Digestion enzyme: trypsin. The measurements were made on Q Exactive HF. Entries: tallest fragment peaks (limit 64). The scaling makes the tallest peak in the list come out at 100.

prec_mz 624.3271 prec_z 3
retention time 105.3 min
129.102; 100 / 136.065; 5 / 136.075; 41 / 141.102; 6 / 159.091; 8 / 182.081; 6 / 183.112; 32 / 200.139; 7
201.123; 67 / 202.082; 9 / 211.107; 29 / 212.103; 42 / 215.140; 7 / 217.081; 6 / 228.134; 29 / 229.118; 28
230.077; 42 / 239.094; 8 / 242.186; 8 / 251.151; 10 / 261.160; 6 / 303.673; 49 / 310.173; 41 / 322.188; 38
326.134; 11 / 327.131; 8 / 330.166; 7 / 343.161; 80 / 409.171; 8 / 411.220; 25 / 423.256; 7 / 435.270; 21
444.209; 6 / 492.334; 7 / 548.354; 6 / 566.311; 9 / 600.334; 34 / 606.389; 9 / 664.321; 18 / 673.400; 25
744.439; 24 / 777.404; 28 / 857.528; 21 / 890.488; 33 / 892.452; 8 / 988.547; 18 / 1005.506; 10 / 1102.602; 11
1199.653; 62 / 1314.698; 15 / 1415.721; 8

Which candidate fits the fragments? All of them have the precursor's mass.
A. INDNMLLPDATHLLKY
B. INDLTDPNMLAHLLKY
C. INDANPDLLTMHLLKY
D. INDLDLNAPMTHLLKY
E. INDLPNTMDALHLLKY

Candidate B. How many b and y ions match? 6 for A, 14 for B, 6 for C, 7 for D and 8 for E.

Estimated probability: 99%
Marked peaks: y1 = 182.081, y2 = 310.173, y3 = 423.256, y5 = 673.400, y6 = 744.439, y7 = 857.528, y8 = 988.547, y9 = 1102.602, y10 = 1199.653, y10 2+ = 600.334, y11 = 1314.698, y12 = 1415.721, b2 = 228.134, b3 = 343.161, b2-NH3 = 211.107, b3-NH3 = 326.134, a2 = 200.139, internal DL-CO = 201.123, internal ND-CO = 202.082, internal PN = 212.103, internal LT = 215.140, internal TD = 217.081, internal DL = 229.118, internal ND = 230.077, internal LK = 242.186, internal HL = 251.151, internal LAH = 322.188, internal DPN = 327.131, internal DLT = 330.166, internal LAHL = 435.270, internal NDLT = 444.209, internal PNMLAH = 664.321, immonium Y = 136.075